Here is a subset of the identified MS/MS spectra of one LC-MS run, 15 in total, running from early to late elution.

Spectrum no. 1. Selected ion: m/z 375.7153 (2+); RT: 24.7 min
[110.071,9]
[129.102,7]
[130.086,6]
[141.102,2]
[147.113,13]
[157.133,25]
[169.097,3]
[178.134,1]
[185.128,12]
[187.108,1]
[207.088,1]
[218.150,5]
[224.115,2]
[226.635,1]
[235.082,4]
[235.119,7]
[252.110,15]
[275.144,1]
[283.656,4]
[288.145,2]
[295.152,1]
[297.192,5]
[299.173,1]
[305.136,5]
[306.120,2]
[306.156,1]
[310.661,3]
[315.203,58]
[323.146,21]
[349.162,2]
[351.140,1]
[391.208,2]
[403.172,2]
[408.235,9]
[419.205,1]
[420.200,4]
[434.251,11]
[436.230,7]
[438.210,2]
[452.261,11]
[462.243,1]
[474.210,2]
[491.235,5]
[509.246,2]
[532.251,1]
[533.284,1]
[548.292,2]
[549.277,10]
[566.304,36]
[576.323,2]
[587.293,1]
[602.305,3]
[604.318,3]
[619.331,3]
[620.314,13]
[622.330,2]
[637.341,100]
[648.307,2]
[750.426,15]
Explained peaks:
* 110.071 = H immonium
* 129.102 = y(1)-H2O
* 130.086 = y(1)-NH3
* 141.102 = PA-CO internal
* 147.113 = y(1)
* 157.133 = a(2)
* 169.097 = PA internal
* 185.128 = b(2)
* 218.150 = y(2)
* 224.115 = NH-CO internal
* 226.635 = y(4)++
* 235.119 = HP internal
* 252.110 = NH internal
* 275.144 = y(5)-NH3++
* 283.656 = y(5)++
* 297.192 = y(3)-H2O
* 299.173 = b(3)
* 306.156 = HPA internal
* 310.661 = y(6)-NH3++
* 315.203 = y(3)
* 323.146 = ANH internal
* 349.162 = NHP internal
* 408.235 = a(4)
* 419.205 = b(4)-NH3
* 420.200 = ANHP internal
* 434.251 = y(4)-H2O
* 436.230 = b(4)
* 452.261 = y(4)
* 533.284 = b(5)
* 549.277 = y(5)-NH3
* 566.304 = y(5)
* 576.323 = a(6)
* 587.293 = b(6)-NH3
* 604.318 = b(6)
* 620.314 = y(6)-NH3
* 637.341 = y(6)
* 750.426 = precursor
Candidate: LANHPAK
Probability correct: 99%
Mods: none
Formula: C33H55N11O9

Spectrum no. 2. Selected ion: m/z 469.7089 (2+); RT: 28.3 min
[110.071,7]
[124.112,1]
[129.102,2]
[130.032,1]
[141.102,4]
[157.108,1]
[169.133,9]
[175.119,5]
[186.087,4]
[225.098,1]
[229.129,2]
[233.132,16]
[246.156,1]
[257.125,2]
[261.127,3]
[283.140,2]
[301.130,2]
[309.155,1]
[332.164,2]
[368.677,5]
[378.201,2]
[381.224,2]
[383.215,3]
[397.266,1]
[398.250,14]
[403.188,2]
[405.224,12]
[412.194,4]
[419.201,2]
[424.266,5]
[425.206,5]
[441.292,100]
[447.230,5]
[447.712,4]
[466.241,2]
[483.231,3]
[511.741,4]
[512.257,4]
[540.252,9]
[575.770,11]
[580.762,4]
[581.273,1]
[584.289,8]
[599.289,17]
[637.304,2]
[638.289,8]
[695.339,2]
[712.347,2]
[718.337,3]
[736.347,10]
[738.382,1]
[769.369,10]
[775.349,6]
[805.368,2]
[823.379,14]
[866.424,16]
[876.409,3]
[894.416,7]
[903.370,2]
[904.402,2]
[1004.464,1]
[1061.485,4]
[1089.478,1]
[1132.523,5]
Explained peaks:
* 110.071 = H immonium
* 157.108 = y(1)-H2O
* 175.119 = y(1)
* 301.130 = b(2)
* 466.241 = y(3)
* 581.273 = y(4)
* 638.289 = y(5)
* 775.349 = y(6)
Candidate: YHGDYQR
Probability correct: 90%
Mods: none
Formula: C41H55N13O13

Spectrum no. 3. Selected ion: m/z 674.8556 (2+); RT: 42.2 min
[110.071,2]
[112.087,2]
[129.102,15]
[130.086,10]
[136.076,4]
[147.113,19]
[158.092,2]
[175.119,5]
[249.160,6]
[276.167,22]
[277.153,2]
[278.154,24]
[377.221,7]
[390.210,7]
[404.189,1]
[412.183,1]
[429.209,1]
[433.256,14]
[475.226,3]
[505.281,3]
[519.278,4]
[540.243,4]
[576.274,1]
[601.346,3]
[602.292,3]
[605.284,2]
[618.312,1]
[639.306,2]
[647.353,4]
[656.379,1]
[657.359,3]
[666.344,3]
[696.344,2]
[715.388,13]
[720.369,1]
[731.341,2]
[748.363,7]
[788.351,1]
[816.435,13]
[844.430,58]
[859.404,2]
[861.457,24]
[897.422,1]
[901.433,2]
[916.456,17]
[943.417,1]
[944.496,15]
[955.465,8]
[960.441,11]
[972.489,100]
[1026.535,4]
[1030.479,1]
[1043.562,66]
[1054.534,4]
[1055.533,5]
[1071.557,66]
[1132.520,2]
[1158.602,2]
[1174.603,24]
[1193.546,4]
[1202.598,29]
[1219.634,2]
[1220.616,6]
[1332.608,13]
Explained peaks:
* 112.087 = R-NH3 immonium
* 129.102 = y(1)-H2O
* 130.086 = y(1)-NH3
* 136.076 = Y immonium
* 147.113 = y(1)
* 249.160 = a(2)
* 277.153 = b(2)
* 278.154 = y(2)
* 377.221 = y(3)
* 412.183 = PANE internal
* 433.256 = b(3)
* 505.281 = y(4)
* 540.243 = PANEQ internal
* 601.346 = b(5)
* 618.312 = y(10)++
* 639.306 = PANEQV internal
* 666.344 = precursor-NH3++
* 715.388 = b(6)
* 731.341 = y(6)-NH3
* 748.363 = y(6)
* 816.435 = a(7)
* 844.430 = b(7)
* 916.456 = y(8)
* 944.496 = a(8)
* 955.465 = b(8)-NH3
* 972.489 = b(8)
* 1043.562 = a(9)
* 1054.534 = b(9)-NH3
* 1055.533 = y(9)-NH3
* 1071.557 = b(9)
* 1174.603 = a(10)
* 1202.598 = b(10)
Candidate: LYRPANEQVMK
Probability correct: 99%
Mods: none
Formula: C59H97N17O17S

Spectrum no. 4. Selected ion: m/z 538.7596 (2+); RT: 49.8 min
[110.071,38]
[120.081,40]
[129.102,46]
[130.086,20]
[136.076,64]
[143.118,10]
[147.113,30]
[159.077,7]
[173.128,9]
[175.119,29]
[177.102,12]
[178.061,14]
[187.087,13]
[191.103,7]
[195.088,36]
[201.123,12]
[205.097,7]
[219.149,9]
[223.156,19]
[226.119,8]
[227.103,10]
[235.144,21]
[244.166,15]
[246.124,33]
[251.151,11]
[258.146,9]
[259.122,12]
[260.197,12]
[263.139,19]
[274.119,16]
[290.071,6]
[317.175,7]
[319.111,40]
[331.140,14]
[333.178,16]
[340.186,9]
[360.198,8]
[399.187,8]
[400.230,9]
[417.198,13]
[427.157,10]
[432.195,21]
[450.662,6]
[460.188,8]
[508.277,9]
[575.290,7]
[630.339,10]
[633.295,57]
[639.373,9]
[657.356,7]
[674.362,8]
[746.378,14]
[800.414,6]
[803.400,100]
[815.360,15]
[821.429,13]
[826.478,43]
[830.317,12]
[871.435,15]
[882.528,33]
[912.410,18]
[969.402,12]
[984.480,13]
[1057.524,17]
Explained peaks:
* 175.119 = y(1)
* 246.124 = a(2)
* 274.119 = b(2)
* 331.140 = b(3)
* 360.198 = y(3)
* 633.295 = y(6)
* 746.378 = y(7)
* 803.400 = y(8)
Candidate: SWGIGTDNAR
Probability correct: 99%
Mods: none
Formula: C45H69N15O16

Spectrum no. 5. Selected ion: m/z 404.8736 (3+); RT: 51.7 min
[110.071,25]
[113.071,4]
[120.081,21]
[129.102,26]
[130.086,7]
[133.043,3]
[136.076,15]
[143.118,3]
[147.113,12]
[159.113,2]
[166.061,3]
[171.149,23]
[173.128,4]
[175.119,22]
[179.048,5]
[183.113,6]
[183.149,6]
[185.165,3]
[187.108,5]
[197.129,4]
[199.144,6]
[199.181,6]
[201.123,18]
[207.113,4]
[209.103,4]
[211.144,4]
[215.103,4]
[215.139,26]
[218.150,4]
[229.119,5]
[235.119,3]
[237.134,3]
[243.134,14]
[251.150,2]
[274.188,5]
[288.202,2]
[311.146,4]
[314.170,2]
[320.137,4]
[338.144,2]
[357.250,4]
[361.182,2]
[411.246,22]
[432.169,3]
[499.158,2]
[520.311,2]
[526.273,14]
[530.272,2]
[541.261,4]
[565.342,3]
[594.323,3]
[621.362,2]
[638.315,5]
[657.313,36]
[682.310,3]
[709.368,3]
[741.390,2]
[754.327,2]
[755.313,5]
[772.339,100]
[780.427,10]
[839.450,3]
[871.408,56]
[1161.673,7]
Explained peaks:
* 110.071 = H immonium
* 171.149 = VV-CO internal
* 175.119 = y(1)
* 187.108 = VD-CO internal
* 199.144 = VV internal
* 201.123 = EV-CO internal
* 215.103 = VD internal
* 215.139 = a(2)
* 229.119 = EV internal
* 237.134 = HV internal
* 243.134 = b(2)
* 274.188 = y(2)
* 314.170 = VVD internal
* 411.246 = y(3)
* 499.158 = DMDH internal
* 526.273 = y(4)
* 541.261 = y(9)-H2O++
* 657.313 = y(5)
* 754.327 = y(6)-H2O
* 755.313 = y(6)-NH3
* 772.339 = y(6)
* 871.408 = y(7)
Candidate: LEVVDMDHVR
Probability correct: 99%
Mods: none
Formula: C51H85N15O17S

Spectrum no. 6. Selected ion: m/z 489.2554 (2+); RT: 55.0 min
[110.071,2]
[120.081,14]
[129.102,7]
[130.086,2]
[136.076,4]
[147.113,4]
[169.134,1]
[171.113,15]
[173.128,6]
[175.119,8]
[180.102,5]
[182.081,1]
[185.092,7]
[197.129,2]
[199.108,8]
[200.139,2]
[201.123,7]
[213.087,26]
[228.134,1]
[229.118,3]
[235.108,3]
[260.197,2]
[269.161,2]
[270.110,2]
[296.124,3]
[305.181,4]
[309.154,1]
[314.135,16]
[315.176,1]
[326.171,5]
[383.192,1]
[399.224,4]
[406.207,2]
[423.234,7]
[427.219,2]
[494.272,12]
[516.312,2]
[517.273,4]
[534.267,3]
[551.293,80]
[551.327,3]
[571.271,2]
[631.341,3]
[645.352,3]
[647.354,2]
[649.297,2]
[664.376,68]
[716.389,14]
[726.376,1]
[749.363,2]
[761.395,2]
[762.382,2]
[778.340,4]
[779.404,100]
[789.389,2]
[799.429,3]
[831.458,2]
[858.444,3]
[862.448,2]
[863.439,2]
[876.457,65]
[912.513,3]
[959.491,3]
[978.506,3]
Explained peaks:
* 120.081 = F immonium
* 171.113 = a(2)
* 175.119 = y(1)
* 185.092 = PD-CO internal
* 199.108 = b(2)
* 201.123 = DL-CO internal
* 213.087 = PD internal
* 229.118 = DL internal
* 296.124 = b(3)-H2O
* 314.135 = b(3)
* 326.171 = PDL internal
* 383.192 = PDLG internal
* 399.224 = a(4)
* 406.207 = y(3)-NH3
* 423.234 = y(3)
* 427.219 = b(4)
* 494.272 = y(4)
* 534.267 = y(5)-NH3
* 551.293 = y(5)
* 647.354 = y(6)-NH3
* 664.376 = y(6)
* 761.395 = y(7)-H2O
* 762.382 = y(7)-NH3
* 779.404 = y(7)
* 858.444 = y(8)-H2O
* 876.457 = y(8)
Candidate: TPDLGAFTR
Probability correct: 99%
Mods: none
Formula: C43H68N12O14

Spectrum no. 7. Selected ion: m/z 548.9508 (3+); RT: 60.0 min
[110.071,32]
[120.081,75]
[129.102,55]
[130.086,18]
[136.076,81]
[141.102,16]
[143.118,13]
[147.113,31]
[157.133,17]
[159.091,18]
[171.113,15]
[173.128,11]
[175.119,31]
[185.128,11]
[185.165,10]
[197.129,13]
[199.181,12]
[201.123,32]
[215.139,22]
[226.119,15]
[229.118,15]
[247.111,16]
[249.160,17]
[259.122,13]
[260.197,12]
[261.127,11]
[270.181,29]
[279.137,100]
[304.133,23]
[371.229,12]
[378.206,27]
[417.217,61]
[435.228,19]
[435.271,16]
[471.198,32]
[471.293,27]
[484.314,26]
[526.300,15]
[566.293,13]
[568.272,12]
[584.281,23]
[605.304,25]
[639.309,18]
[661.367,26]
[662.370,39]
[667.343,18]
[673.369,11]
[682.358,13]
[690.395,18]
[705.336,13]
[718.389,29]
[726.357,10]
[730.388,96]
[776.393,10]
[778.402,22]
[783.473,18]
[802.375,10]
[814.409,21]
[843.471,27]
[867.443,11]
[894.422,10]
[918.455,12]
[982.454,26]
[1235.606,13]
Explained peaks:
* 110.071 = H immonium
* 120.081 = F immonium
* 129.102 = y(1)-H2O
* 130.086 = y(1)-NH3
* 136.076 = Y immonium
* 141.102 = a(2)
* 147.113 = y(1)
* 260.197 = y(2)
* 371.229 = y(3)-H2O
* 471.198 = GFHE internal
* 526.300 = y(4)
* 568.272 = PQIDN internal
* 639.309 = b(6)
* 673.369 = y(5)
* 730.388 = y(6)
* 778.402 = y(13)-H2O++
* 802.375 = b(7)
* 843.471 = y(7)
* 1235.606 = y(10)
Candidate: APQIDNYLGFHEIK
Probability correct: 99%
Mods: none
Formula: C76H113N19O22

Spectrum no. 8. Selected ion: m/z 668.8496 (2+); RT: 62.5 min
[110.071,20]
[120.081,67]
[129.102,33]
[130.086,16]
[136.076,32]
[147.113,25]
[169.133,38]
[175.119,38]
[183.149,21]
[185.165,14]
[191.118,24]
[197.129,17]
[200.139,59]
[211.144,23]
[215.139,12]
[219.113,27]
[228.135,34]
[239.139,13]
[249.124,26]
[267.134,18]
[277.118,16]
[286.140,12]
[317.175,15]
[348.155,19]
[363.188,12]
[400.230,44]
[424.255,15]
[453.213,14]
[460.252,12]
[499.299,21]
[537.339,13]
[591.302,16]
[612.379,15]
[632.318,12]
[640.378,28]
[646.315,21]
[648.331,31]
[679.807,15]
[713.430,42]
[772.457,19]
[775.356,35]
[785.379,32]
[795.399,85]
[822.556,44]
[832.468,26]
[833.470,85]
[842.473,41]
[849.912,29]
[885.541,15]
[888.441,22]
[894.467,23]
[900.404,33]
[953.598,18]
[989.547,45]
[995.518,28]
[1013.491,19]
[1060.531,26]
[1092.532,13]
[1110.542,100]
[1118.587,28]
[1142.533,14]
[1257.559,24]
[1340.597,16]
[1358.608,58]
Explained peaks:
* 120.081 = F immonium
* 175.119 = y(1)
* 191.118 = a(2)
* 219.113 = b(2)
* 348.155 = b(3)
* 400.230 = y(3)
* 499.299 = y(4)
* 612.379 = y(5)
* 713.430 = y(6)
* 842.473 = y(7)
* 989.547 = y(8)
* 1118.587 = y(9)
Candidate: FAEFETLVPQR
Probability correct: 99%
Mods: none
Formula: C62H93N15O18

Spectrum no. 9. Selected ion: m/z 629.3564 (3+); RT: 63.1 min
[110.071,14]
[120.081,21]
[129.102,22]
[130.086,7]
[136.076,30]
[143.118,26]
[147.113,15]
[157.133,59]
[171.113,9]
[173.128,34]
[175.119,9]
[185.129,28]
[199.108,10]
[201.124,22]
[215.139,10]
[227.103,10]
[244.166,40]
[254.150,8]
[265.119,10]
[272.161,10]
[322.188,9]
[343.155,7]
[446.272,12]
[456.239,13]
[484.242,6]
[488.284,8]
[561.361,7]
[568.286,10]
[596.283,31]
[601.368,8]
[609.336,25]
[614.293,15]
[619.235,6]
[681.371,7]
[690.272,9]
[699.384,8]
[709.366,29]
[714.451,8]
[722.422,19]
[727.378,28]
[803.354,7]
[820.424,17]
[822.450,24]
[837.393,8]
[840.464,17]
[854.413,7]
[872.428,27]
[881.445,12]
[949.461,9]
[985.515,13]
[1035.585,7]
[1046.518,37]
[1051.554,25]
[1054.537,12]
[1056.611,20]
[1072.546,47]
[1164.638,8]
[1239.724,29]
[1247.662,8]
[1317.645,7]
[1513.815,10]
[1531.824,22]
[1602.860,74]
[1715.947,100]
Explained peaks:
* 136.076 = Y immonium
* 143.118 = a(2)
* 171.113 = b(2)
* 175.119 = y(1)
* 254.150 = IGT-H2O internal
* 272.161 = IGT internal
* 446.272 = y(4)
* 609.336 = y(5)
* 722.422 = y(6)
* 1035.585 = y(9)
* 1051.554 = b(10)
* 1164.638 = b(11)
* 1247.662 = y(11)
* 1513.815 = y(13)-H2O
* 1531.824 = y(13)
* 1602.860 = y(14)
* 1715.947 = y(15)
Candidate: GILAQRPDAEILYIGTR
Probability correct: 99%
Mods: none
Formula: C84H140N24O25

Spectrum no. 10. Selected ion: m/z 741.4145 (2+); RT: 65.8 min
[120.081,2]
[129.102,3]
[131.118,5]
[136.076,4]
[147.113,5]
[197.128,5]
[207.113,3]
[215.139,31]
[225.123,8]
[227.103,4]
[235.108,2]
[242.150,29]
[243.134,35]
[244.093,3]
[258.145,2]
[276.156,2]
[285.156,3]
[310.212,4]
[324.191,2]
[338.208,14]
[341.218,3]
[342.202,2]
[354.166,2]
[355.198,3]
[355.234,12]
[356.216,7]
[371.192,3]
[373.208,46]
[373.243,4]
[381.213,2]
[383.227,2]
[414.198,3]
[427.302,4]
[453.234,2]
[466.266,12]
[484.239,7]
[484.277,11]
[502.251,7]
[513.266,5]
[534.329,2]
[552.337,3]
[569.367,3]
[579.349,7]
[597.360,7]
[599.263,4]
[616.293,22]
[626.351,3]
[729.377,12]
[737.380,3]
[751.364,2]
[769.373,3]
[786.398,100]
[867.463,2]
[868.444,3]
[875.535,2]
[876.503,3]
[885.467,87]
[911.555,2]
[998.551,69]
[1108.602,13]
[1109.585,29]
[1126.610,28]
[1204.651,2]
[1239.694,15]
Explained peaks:
* 129.102 = y(1)-H2O
* 147.113 = y(1)
* 215.139 = a(2)
* 225.123 = b(2)-H2O
* 227.103 = EP internal
* 242.150 = LQ internal
* 243.134 = b(2)
* 244.093 = NE internal
* 258.145 = y(2)-H2O
* 276.156 = y(2)
* 285.156 = GIN internal
* 338.208 = b(3)-H2O
* 341.218 = QLV internal
* 355.198 = y(3)-H2O
* 355.234 = LLQ internal
* 356.216 = b(3)
* 373.208 = y(3)
* 414.198 = GINE internal
* 466.266 = b(4)-H2O
* 484.239 = y(4)-H2O
* 484.277 = b(4)
* 502.251 = y(4)
* 569.367 = a(5)
* 579.349 = b(5)-H2O
* 597.360 = b(5)
* 599.263 = y(5)-NH3
* 616.293 = y(5)
* 729.377 = y(6)
* 769.373 = y(7)-NH3
* 786.398 = y(7)
* 867.463 = y(8)-H2O
* 868.444 = y(8)-NH3
* 885.467 = y(8)
* 998.551 = y(9)
* 1108.602 = y(10)-H2O
* 1109.585 = y(10)-NH3
* 1126.610 = y(10)
* 1239.694 = y(11)
Candidate: ELLQLVGINEPEK
Probability correct: 99%
Mods: none
Formula: C66H112N16O22

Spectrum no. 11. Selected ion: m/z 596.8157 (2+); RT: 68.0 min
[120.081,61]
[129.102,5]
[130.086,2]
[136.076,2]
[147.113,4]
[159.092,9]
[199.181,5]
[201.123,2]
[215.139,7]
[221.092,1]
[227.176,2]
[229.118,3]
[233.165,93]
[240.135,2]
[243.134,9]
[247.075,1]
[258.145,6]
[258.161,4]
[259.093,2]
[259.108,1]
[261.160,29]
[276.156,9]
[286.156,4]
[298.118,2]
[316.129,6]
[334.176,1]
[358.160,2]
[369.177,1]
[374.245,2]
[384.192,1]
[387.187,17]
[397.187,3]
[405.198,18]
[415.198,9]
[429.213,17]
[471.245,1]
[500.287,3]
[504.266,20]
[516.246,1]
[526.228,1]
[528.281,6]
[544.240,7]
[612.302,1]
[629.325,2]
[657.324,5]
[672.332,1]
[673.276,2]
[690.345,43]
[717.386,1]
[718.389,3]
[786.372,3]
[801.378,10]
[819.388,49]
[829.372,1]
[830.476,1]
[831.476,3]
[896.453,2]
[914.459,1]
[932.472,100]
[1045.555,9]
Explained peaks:
* 120.081 = F immonium
* 129.102 = y(1)-H2O
* 130.086 = y(1)-NH3
* 147.113 = y(1)
* 159.092 = W immonium
* 199.181 = II-CO internal
* 201.123 = VE-CO internal
* 215.139 = IE-CO internal
* 227.176 = II internal
* 229.118 = VE internal
* 233.165 = a(2)
* 243.134 = IE internal
* 258.145 = y(2)-H2O
* 258.161 = WV-CO internal
* 259.093 = EE internal
* 261.160 = b(2)
* 276.156 = y(2)
* 286.156 = WV internal
* 298.118 = EW-H2O internal
* 316.129 = EW internal
* 358.160 = VEE internal
* 374.245 = b(3)
* 387.187 = y(3)-H2O
* 397.187 = EWV-H2O internal
* 405.198 = y(3)
* 415.198 = EWV internal
* 429.213 = IEW internal
* 504.266 = y(4)
* 528.281 = IEWV internal
* 544.240 = EWVE internal
* 672.332 = y(5)-H2O
* 690.345 = y(5)
* 801.378 = y(6)-H2O
* 819.388 = y(6)
* 914.459 = y(7)-H2O
* 932.472 = y(7)
* 1045.555 = y(8)
Candidate: FIIEWVEEK
Probability correct: 99%
Mods: none
Formula: C58H85N11O16

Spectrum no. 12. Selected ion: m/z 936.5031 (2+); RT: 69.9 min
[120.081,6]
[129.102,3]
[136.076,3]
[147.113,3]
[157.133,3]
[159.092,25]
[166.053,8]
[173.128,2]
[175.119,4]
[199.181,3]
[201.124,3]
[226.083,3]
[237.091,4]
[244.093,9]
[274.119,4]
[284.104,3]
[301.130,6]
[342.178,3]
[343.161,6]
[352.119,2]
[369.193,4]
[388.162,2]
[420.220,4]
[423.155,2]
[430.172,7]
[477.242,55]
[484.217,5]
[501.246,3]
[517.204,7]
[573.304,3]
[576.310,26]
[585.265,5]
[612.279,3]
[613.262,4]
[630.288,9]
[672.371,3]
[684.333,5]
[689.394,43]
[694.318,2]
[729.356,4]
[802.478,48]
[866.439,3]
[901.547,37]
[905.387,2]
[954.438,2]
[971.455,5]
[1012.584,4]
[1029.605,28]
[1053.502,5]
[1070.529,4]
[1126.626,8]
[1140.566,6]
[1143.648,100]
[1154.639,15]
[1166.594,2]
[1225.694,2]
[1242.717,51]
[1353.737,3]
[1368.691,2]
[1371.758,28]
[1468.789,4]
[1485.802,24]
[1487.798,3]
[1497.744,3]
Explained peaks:
* 159.092 = W immonium
* 173.128 = a(2)
* 175.119 = y(1)
* 201.124 = b(2)
* 226.083 = NE-H2O internal
* 244.093 = NE internal
* 274.119 = SW internal
* 301.130 = WN internal
* 342.178 = VNQ internal
* 343.161 = NEV internal
* 369.193 = b(3)-H2O
* 388.162 = SWN internal
* 420.220 = y(4)
* 430.172 = WNE internal
* 477.242 = y(5)
* 484.217 = b(4)-NH3
* 501.246 = b(4)
* 517.204 = SWNE internal
* 576.310 = y(6)
* 612.279 = b(5)-H2O
* 613.262 = b(5)-NH3
* 630.288 = b(5)
* 672.371 = y(7)-NH3
* 689.394 = y(7)
* 729.356 = b(6)
* 802.478 = y(8)
* 901.547 = y(9)
* 954.438 = b(8)-NH3
* 971.455 = b(8)
* 1012.584 = y(10)-NH3
* 1029.605 = y(10)
* 1053.502 = b(9)-NH3
* 1070.529 = b(9)
* 1126.626 = y(11)-NH3
* 1143.648 = y(11)
* 1166.594 = b(10)-NH3
* 1225.694 = y(12)-NH3
* 1242.717 = y(12)
* 1353.737 = y(13)-H2O
* 1371.758 = y(13)
* 1485.802 = y(14)
Candidate: LSWNEVNQVILVGGSTR
Probability correct: 99%
Mods: none
Formula: C82H134N24O26

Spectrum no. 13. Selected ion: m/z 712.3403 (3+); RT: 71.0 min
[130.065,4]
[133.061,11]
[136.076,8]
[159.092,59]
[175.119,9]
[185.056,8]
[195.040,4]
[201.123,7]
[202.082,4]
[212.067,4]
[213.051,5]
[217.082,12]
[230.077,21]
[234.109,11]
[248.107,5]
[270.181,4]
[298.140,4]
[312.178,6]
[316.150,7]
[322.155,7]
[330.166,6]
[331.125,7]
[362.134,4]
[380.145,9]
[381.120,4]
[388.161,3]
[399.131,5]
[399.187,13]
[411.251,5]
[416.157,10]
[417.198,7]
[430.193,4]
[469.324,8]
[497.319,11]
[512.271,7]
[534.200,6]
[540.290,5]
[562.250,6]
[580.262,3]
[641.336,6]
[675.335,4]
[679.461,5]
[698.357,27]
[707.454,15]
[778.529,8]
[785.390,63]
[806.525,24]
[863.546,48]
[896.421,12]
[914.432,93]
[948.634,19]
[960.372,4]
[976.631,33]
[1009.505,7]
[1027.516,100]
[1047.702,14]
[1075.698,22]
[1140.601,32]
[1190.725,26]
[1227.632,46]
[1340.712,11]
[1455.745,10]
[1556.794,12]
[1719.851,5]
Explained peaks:
* 136.076 = Y immonium
* 159.092 = W immonium
* 175.119 = y(1)
* 201.123 = LS internal
* 202.082 = a(2)
* 212.067 = b(2)-H2O
* 213.051 = b(2)-NH3
* 217.082 = TD internal
* 230.077 = b(2)
* 298.140 = DLS-H2O internal
* 312.178 = y(2)
* 316.150 = DLS internal
* 330.166 = TDL internal
* 362.134 = YTD-H2O internal
* 380.145 = YTD internal
* 388.161 = a(3)
* 399.131 = b(3)-NH3
* 416.157 = b(3)
* 417.198 = TDLS internal
* 540.290 = y(4)
* 641.336 = y(5)
* 698.357 = y(6)
* 785.390 = y(7)
* 896.421 = y(8)-H2O
* 914.432 = y(8)
* 1009.505 = y(9)-H2O
* 1027.516 = y(9)
* 1140.601 = y(10)
* 1227.632 = y(11)
* 1340.712 = y(12)
* 1455.745 = y(13)
* 1556.794 = y(14)
* 1719.851 = y(15)
Candidate: DNWYTDLSIIESGTEVHR
Probability correct: 99%
Mods: none
Formula: C93H139N25O33

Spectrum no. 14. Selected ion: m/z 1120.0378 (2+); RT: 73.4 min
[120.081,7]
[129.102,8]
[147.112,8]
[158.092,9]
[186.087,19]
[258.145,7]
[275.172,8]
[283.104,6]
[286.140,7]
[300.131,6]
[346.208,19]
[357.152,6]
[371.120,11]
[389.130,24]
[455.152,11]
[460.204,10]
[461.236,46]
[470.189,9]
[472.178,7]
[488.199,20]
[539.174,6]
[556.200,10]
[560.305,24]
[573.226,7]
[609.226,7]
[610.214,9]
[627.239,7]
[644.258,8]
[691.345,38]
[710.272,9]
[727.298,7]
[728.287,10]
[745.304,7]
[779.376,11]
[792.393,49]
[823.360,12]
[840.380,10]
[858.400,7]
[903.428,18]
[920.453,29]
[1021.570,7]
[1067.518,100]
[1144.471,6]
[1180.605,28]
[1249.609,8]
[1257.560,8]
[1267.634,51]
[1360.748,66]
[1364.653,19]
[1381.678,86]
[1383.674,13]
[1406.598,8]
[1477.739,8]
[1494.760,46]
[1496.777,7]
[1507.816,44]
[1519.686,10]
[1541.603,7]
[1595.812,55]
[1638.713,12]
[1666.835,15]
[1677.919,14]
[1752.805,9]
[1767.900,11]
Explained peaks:
* 120.081 = F immonium
* 129.102 = y(1)-H2O
* 147.112 = y(1)
* 158.092 = a(2)
* 186.087 = b(2)
* 258.145 = y(2)-NH3
* 275.172 = y(2)
* 283.104 = b(3)-NH3
* 286.140 = VDA internal
* 300.131 = b(3)
* 346.208 = y(3)
* 357.152 = b(4)
* 455.152 = b(5)-NH3
* 461.236 = y(4)
* 472.178 = b(5)
* 556.200 = b(6)-NH3
* 560.305 = y(5)
* 573.226 = b(6)
* 627.239 = b(7)-NH3
* 644.258 = b(7)
* 691.345 = y(6)
* 727.298 = b(8)-H2O
* 728.287 = b(8)-NH3
* 745.304 = b(8)
* 792.393 = y(7)
* 840.380 = b(9)-H2O
* 858.400 = b(9)
* 903.428 = y(8)-NH3
* 920.453 = y(8)
* 1067.518 = y(9)
* 1180.605 = y(10)
* 1267.634 = y(11)
* 1364.653 = y(12)-NH3
* 1381.678 = y(12)
* 1477.739 = y(13)-NH3
* 1494.760 = y(13)
* 1595.812 = y(14)
* 1666.835 = y(15)
* 1767.900 = y(16)
Candidate: NANGDTATLNSIFQTMVDAQK
Probability correct: 99%
Mods: none
Formula: C93H151N27O35S

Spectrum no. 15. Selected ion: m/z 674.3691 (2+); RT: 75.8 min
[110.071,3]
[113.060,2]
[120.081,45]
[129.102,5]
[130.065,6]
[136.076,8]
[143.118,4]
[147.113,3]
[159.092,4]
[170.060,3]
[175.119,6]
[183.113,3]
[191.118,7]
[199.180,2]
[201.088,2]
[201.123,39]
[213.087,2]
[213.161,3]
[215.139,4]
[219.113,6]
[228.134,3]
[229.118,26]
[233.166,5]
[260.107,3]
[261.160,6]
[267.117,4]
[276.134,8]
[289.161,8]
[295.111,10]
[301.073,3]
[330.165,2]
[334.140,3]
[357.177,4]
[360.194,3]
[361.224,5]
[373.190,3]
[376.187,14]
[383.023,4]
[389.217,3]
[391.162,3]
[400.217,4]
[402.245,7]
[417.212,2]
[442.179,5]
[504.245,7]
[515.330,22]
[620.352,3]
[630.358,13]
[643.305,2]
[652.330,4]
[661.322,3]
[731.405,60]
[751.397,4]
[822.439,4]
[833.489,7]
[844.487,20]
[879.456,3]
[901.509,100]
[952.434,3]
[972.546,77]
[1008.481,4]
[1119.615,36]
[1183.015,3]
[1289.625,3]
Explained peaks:
* 120.081 = F immonium
* 175.119 = y(1)
* 191.118 = FA-CO internal
* 201.123 = a(2)
* 215.139 = IT internal
* 219.113 = FA internal
* 228.134 = IGG internal
* 229.118 = b(2)
* 233.166 = IF-CO internal
* 261.160 = IF internal
* 276.134 = FAG internal
* 289.161 = y(3)
* 330.165 = ITD internal
* 376.187 = b(3)
* 389.217 = IFAG internal
* 402.245 = y(4)
* 504.245 = b(5)
* 515.330 = y(5)
* 630.358 = y(6)
* 731.405 = y(7)
* 844.487 = y(8)
* 901.509 = y(9)
* 972.546 = y(10)
* 1119.615 = y(11)
Candidate: DIFAGITDIIGGR
Probability correct: 99%
Mods: none
Formula: C60H98N16O19
Probably mixed in: VC(cam)IVTGAASGIGLAVAEAFSK (3+, m/z 674.37): y(1) 147.113, b(2) 260.107, b(3) 373.190, y(6) 652.330, y(7) 751.397, y(8) 822.439

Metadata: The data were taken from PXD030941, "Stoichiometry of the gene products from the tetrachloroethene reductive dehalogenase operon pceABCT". Proteins were subjected to digestion with trypsin. Tandem mass spectra were obtained on Orbitrap Exploris 480.